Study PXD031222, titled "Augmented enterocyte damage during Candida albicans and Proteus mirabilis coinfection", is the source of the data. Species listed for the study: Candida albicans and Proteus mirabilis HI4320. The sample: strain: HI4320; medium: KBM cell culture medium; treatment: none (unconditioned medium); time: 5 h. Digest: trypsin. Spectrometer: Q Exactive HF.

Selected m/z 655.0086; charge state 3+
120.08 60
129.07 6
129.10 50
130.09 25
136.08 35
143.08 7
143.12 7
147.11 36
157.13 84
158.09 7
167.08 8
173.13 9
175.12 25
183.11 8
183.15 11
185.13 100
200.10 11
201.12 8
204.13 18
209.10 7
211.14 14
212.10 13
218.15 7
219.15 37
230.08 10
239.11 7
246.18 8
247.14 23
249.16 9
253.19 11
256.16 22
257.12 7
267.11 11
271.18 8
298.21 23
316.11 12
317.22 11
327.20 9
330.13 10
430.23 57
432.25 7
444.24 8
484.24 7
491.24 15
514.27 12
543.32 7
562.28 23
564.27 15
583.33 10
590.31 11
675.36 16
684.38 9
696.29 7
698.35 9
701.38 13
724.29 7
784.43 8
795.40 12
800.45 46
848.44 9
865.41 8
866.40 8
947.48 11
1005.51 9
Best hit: LAIAAGVDDEAHPIGTDAVK (prob. 90%)
Modifications: none
Formula: C85H139N23O30
Error: -0.9 ppm
Intensity explained: 42%
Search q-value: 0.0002
Protein match: phosphoenolpyruvate--glycerone phosphotransferase (dhaM, B4EW92)
Position in protein: 32-51
Residues the ladder does not order: L1-A2, A4-H12, P13-I14, G15-T16
Explained peaks: 147.11 y1, 246.18 y2, 317.22 y3, 432.25 y4, 590.31 y6, 800.45 y8, 185.13 b2, 298.21 b3, 129.10 y1-H2O, 130.09 y1-NH3, 157.13 a2, 200.10 internal-AAG, 256.16 internal-AIA, 316.11 internal-DEA, 327.20 internal-AIAA, 330.13 internal-VDD